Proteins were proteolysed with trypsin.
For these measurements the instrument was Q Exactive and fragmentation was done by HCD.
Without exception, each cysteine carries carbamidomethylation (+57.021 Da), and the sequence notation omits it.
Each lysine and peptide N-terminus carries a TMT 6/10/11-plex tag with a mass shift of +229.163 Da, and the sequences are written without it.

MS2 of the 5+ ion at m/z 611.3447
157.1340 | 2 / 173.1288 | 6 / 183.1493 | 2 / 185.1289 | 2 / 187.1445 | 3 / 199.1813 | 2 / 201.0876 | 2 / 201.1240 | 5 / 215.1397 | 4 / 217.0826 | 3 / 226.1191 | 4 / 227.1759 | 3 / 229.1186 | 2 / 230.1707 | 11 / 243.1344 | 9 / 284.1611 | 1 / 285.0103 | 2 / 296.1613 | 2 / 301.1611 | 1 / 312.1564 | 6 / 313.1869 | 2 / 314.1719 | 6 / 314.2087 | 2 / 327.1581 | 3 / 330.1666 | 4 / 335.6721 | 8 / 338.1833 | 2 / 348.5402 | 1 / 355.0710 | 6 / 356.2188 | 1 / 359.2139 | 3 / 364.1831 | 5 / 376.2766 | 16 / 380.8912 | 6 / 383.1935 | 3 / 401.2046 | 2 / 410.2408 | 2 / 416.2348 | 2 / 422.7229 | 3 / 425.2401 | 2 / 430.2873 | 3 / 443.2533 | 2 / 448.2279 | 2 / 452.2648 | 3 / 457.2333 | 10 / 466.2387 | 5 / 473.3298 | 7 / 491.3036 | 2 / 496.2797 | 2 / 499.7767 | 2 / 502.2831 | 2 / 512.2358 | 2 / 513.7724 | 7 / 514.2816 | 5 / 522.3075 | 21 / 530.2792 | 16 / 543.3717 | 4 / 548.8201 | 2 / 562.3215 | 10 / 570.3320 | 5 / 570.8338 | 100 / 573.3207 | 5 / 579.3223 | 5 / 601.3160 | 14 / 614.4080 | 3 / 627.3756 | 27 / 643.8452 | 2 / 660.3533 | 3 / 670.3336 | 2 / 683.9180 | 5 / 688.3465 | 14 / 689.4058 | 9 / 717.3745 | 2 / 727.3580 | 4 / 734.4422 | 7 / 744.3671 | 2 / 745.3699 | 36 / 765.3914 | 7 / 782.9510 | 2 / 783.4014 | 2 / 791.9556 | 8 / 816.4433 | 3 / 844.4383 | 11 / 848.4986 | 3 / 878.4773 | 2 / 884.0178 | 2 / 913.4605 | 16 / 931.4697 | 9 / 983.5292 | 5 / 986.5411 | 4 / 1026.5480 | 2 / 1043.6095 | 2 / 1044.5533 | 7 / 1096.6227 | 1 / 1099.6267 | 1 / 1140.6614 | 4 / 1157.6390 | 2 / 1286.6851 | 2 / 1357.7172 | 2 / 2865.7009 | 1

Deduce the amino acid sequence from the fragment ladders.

Precursor m/z = 611.3447, charge = 5+, neutral mass = 3051.687 Da.

In the y series, reading runs from the C-terminus and begins at water plus a proton (19.018):
y1 376.2766: +357.2588 = K(+229.16)
y2 491.3036: +115.0270 = D
y4 689.4058: +198.1022 = a gap consistent with P + T
y 1043.6095: +354.2037 = a gap of unknown composition
y 1140.6614: +97.0519 = P
Last y ion to whole peptide (MH+): 1912.03 = a gap of unknown composition

b series, read from the N-terminus, beginning at a proton (1.007):
b1 359.2139: +358.2066 = E with the terminal +229.16
b2 416.2348: +57.0209 = G
b3 530.2792: +114.0444 = N
b4 601.3160: +71.0368 = A
b5 688.3465: +87.0305 = S
b6 745.3699: +57.0234 = G
b7 844.4383: +99.0684 = V
b8 931.4697: +87.0314 = S
b9 1044.5533: +113.0836 = L/I
b10 1157.6390: +113.0857 = L/I
b11 1286.6851: +129.0461 = E
b12 1357.7172: +71.0321 = A

Across the two ladders, b 1357.7172 to the complement of y 1140.6614: 555.32 = a gap of unknown composition

That gives EGNASGVSLLEA[gap 555.32]P[gap 354.2037][gap 198.1022]DK; these steps do not settle the rest. Any L could be I.

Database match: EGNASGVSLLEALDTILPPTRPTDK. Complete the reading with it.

555.32 = LDTIL (calculated 555.327)
354.2037 = PTR (calculated 354.202)
198.1022 = PT (calculated 198.100)
Whole peptide: calculated 3051.686 Da, measured 3051.687.

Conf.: 99%
Assignments:
157.1340,int. AL-CO
173.1288,int. SL-CO
185.1289,int. AL
187.1445,int. TI-CO
199.1813,int. LL-CO
201.0876,int. EA
201.1240,int. SL
215.1397,int. TI
217.0826,int. DT
227.1759,int. LL
229.1186,int. LD
230.1707,cleaved tag
243.1344,int. LE
296.1613,int. PPT
312.1564,int. LDT-H2O
314.1719,int. LEA
314.2087,int. SLL
330.1666,int. LDT
348.5402,y(7)+++
356.2188,int. LLE
359.2139,b(1)+
376.2766,y(1)+
380.8912,y(8)+++
401.2046,int. ALDT
416.2348,b(2)+
443.2533,int. SLLE
452.2648,int. PPTR
491.3036,y(2)+
502.2831,a(3)+
522.3075,y(7)++
530.2792,b(3)+
562.3215,y(8)-NH3++
570.8338,y(8)++
573.3207,a(4)+
601.3160,b(4)+
627.3756,y(9)++
660.3533,a(5)+
670.3336,b(5)-H2O+
683.9180,y(10)++
688.3465,b(5)+
689.4058,y(4)+
717.3745,a(6)+
727.3580,b(6)-H2O+
734.4422,y(11)++
745.3699,b(6)+
782.9510,y(12)-H2O++
791.9556,y(12)++
816.4433,a(7)+
844.4383,b(7)+
848.4986,y(13)++
884.0178,y(14)++
913.4605,b(8)-H2O+
931.4697,b(8)+
1026.5480,b(9)-H2O+
1043.6095,y(7)+
1044.5533,b(9)+
1096.6227,y(18)-NH3++
1140.6614,y(8)+
1157.6390,b(10)+
1286.6851,b(11)+
1357.7172,b(12)+